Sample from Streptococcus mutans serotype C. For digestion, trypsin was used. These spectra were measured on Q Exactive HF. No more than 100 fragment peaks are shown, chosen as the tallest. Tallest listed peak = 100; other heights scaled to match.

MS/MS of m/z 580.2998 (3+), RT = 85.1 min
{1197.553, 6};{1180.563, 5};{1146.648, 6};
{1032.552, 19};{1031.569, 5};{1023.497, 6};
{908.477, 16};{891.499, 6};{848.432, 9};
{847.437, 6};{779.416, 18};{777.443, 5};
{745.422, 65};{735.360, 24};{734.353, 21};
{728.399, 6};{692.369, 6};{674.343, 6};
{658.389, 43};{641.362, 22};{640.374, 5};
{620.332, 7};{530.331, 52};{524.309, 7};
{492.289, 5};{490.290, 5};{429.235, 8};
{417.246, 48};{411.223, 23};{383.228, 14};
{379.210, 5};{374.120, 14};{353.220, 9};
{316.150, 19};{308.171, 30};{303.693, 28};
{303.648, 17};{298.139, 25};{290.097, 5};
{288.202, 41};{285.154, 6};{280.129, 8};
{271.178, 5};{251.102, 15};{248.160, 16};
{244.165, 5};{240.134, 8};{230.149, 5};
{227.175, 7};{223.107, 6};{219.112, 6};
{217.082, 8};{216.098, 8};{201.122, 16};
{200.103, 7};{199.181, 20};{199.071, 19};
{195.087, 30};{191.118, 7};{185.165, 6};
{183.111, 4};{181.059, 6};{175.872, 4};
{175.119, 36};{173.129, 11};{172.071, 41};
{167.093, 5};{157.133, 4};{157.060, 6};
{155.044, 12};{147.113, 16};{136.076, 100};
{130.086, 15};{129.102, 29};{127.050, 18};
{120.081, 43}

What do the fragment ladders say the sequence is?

Neutral mass 1737.878 Da (precursor m/z 580.2998, 3+).

y-ion ladder, read starting at the C-terminus, from H2O plus a proton (19.018):
y1 175.119: +156.101 = R
y2 288.202: +113.083 = L/I
y3 417.246: +129.044 = E
y4 530.331: +113.085 = L/I
y5 658.389: +128.058 = Q
y6 745.422: +87.033 = S
y7 908.477: +163.055 = Y
y8 1023.497: +115.020 = D
Remainder from the last y ion to MH+: 715.39 = a stretch of undetermined residues

b series, N-terminal end first, starting from the mass of a proton (1.007):
b2 217.082: +216.075 = perhaps D + T, or E + S (order unknown)
b3 316.150: +99.068 = V
b4 429.235: +113.085 = L/I

Between the cleavages of b 429.235 and y 1023.497, by the precursor mass: 287.16 = perhaps M + R (order unknown)

Together the steps give [gap 216.075]VL[gap 287.16]DYSQLELR, with each open stretch written as its mass. L stands for leucine or isoleucine, which have the same mass.

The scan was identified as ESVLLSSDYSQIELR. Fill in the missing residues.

- ES: calculated 216.075, observed 216.075
- LSS: calculated 287.148, observed 287.16
The whole peptide comes to 1737.878 Da, against 1737.878 measured.

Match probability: 99%
Assignments:
y1 175.119
y2 288.202
y3 417.246
y4 530.331
y5 658.389
y6 745.422
y7 908.477
y8 1023.497
b2 217.082
b3 316.150
b4 429.235
y2-NH3 271.178
y5-H2O 640.374
y5-NH3 641.362
y6-NH3 728.399
y10-NH3 1180.563
b2-H2O 199.071
b3-H2O 298.139
b4-H2O 411.223
b5-H2O 524.309
int. LS-CO 173.129
int. LS-H2O 183.111
int. LL-CO 199.181
int. LS 201.122
int. SQ 216.098
int. YS-CO 223.107
int. LL 227.175
int. YS 251.102
int. SSD 290.097
immonium Y 136.076
Probable second peptide in the scan: GNLIGHIALIDEEITK (3+, m/z 579.32): y1 147.113, b2 172.071, y2 248.160, b3 285.154, y4 490.290, y6 734.353, y7 847.437